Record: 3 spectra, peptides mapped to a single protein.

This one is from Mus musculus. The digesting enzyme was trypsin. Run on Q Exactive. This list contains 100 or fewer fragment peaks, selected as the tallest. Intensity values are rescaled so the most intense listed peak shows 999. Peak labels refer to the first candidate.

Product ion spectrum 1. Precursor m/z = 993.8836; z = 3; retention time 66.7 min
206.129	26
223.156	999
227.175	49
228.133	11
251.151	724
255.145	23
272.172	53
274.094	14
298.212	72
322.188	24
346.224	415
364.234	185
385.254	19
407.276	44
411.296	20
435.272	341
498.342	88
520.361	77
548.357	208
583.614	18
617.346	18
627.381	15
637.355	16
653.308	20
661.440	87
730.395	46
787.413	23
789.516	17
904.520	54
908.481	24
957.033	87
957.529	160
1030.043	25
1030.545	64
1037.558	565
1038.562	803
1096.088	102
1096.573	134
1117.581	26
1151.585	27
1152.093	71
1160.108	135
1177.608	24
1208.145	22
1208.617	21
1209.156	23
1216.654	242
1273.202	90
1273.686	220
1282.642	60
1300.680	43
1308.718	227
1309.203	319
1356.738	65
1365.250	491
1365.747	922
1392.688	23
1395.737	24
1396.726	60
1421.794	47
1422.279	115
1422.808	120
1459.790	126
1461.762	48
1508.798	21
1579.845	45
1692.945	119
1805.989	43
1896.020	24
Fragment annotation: 272.172 -> y2 +PR, 385.254 -> y3 +L, 498.342 -> y4 +L, 627.381 -> y5 +E, 787.413 -> y6 +C[Carbamidomethyl], 1037.558 -> y8 +HL, 1459.790 -> y12, 730.395 -> y12^2+, 908.481 -> y15^2+ +SLR, 957.033 -> y16^2+ +P, 1038.562 -> y17^2+ +Y, 1096.088 -> y18^2+ +D, 1160.108 -> y19^2+ +Q, 1216.654 -> y20^2+ +L, 1273.202 -> y21^2+ +I, 1308.718 -> y22^2+ +A, 1365.250 -> y23^2+ +L, 1421.794 -> y24^2+ +I, 251.151 -> b2 +HI, 364.234 -> b3 +L, 435.272 -> b4 +A, 548.357 -> b5 +I, 661.440 -> b6 +L, 904.520 -> b8 +QD, 255.145 -> y2-NH3, 1896.020 -> y16-NH3, 1030.043 -> y17-NH3^2+, 1151.585 -> y19-NH3^2+, 1208.145 -> y20-NH3^2+, 1356.738 -> y23-NH3^2+, 346.224 -> b3-H2O, 617.346 -> b11-H2O^2+, 223.156 -> a2, 407.276 -> a4, 520.361 -> a5, 227.175 -> internal IL, 298.212 -> internal ILA, 411.296 -> internal ILAI, 957.529 -> y16^2+ M+1, 1152.093 -> y19-NH3^2+ M+1, 1365.747 -> y23^2+ M+1
Assignment: HILAILQDYPSLRPPIDHLC[Carbamidomethyl]ELLPR - 99%

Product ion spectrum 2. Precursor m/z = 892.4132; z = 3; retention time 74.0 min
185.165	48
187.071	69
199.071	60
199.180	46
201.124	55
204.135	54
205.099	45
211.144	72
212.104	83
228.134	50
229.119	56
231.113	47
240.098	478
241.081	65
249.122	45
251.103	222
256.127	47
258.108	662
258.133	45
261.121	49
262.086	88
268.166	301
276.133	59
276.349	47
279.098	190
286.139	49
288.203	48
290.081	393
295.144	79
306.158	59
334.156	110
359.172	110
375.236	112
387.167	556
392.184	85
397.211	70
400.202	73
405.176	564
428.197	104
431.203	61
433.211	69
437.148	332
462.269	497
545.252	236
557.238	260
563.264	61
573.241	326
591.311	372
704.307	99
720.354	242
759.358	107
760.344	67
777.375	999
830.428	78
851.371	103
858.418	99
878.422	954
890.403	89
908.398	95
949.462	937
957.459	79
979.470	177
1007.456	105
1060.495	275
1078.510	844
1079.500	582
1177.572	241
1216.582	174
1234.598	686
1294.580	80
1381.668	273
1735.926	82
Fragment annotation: 288.203 -> y2 +IR, 375.236 -> y3 +S, 462.269 -> y4 +S, 591.311 -> y5 +E, 720.354 -> y6 +E, 777.375 -> y7 +G, 878.422 -> y8 +T, 949.462 -> y9 +A, 1078.510 -> y10 +E, 1177.572 -> y11 +V, 1234.598 -> y12 +G, 1381.668 -> y13 +F, 258.108 -> b2 +EQ, 405.176 -> b3 +F, 759.358 -> b6 +WPA, 858.418 -> b7 +V, 760.344 -> y7-NH3, 431.203 -> y8-NH3^2+, 1060.495 -> y10-H2O, 1216.582 -> y12-H2O, 240.098 -> b2-H2O, 241.081 -> b2-NH3, 387.167 -> b3-H2O, 573.241 -> b4-H2O, 187.071 -> internal GE, 201.124 -> internal SI, 205.099 -> internal FG, 229.119 -> internal VE, 262.086 -> internal C[Carbamidomethyl]E-CO, 268.166 -> internal PAV, 276.133 -> internal QF, 286.139 -> internal GVE, 290.081 -> internal C[Carbamidomethyl]E, 295.144 -> internal FF, 334.156 -> internal FW, 428.197 -> internal PAVC[Carbamidomethyl], 433.211 -> internal FGVE, 437.148 -> internal C[Carbamidomethyl]EF, 557.238 -> internal PAVC[Carbamidomethyl]E, 704.307 -> internal PAVC[Carbamidomethyl]EF
Assignment: EQFWPAVC[Carbamidomethyl]EFFGVEATGEESSIR - 99%

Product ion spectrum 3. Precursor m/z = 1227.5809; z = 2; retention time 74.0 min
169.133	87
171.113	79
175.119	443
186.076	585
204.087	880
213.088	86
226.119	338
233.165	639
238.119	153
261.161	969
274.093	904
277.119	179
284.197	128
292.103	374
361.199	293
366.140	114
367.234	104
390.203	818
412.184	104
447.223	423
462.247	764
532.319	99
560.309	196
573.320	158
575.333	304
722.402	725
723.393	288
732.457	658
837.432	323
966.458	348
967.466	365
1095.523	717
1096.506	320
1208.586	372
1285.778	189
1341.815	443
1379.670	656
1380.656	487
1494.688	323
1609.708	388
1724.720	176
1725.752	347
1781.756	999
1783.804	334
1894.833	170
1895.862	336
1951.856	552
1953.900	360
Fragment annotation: 175.119 -> y1 +R, 361.199 -> y2 +W, 462.247 -> y3 +T, 575.333 -> y4 +I, 722.402 -> y5 +F, 837.432 -> y6 +D, 966.458 -> y7 +E, 1095.523 -> y8 +E, 1208.586 -> y9 +L, 1379.670 -> y11 +GN, 1494.688 -> y12 +D, 1609.708 -> y13 +D, 1724.720 -> y14 +D, 1781.756 -> y15 +G, 1894.833 -> y16 +L, 1951.856 -> y17 +G, 261.161 -> b2 +IF, 390.203 -> b3 +E, 560.309 -> b5 +LG, 233.165 -> a2, 171.113 -> internal LG, 277.119 -> internal FE, 284.197 -> internal LGL, 447.223 -> internal FELG, 967.466 -> y7 M+1
Assignment: IFELGLGDDDGNLEEDFITWR - 99%

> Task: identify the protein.
NADPH--cytochrome P450 reductase (Por, P37040).

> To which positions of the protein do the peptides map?
IFELGLGDDDGNLEEDFITWR (200-220), EQFWPAVCEFFGVEATGEESSIR (221-243), HILAILQDYPSLRPPIDHLCELLPR (426-450).

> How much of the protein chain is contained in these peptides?
They cover 10% of the protein, 69 of its 678 residues.